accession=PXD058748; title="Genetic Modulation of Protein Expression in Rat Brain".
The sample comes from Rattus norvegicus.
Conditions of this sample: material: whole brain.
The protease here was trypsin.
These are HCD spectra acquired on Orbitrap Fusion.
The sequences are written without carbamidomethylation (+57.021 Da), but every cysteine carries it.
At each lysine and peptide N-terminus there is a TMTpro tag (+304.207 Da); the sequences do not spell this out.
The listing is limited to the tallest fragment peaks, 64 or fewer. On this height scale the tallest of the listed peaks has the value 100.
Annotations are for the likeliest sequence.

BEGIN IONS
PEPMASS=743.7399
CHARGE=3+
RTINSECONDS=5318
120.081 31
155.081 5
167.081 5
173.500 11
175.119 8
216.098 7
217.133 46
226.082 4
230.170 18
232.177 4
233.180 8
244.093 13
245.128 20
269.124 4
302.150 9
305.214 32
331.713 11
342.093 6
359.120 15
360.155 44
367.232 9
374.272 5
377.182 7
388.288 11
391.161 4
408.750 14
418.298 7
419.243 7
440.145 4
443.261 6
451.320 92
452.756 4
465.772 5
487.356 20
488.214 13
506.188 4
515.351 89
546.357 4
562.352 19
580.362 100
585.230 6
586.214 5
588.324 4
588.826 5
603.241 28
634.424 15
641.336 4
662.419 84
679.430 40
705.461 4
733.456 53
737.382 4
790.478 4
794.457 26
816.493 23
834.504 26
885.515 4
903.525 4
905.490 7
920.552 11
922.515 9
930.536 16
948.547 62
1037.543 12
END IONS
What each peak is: y1 +K (451.32), y2 +E (580.36), y3 +V (679.43), y4 +D (794.46), y5 +Q (922.52), y6 +D (1037.54), y8²⁺ +PF (641.34), b2 +PL (515.35), b3 +F (662.42), b4 +A (733.46), b5 +T (834.50), b6 +N (948.55), y2-H2O (562.35), y5-NH3 (905.49), y5-H2O²⁺ (452.76), b5-H2O (816.49), b6-H2O (930.54), a1 (374.27), a2 (487.36), a3 (634.42), a4 (705.46), a6 (920.55), int TN (216.10), int PF-CO (217.13), int DQ (244.09), int PF (245.13), int DQD (359.12), int PFD (360.16), int FDQ (391.16), int PFDQ (488.21), int FDQD (506.19), int PFDQD (603.24), F immonium (120.08), cleaved tag (305.21)
Suggested sequence: PLFATNPFDQDVEK
Est. probability: 99%
Runners-up: none found
Chemical formula: C90[13C]14H159N19[15N]4O30
Mass error: +0.2 ppm
Intensity explained: 83%
Backbone bonds with an ion: 11 of 13
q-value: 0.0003
Protein: RCG55706 (Stam, A0A0G2K9W6)
Protein's organism: Rattus norvegicus
Precursor neutral mass: 2228.198 Da
Residues the ladder does not order: P1-L2, P7-F8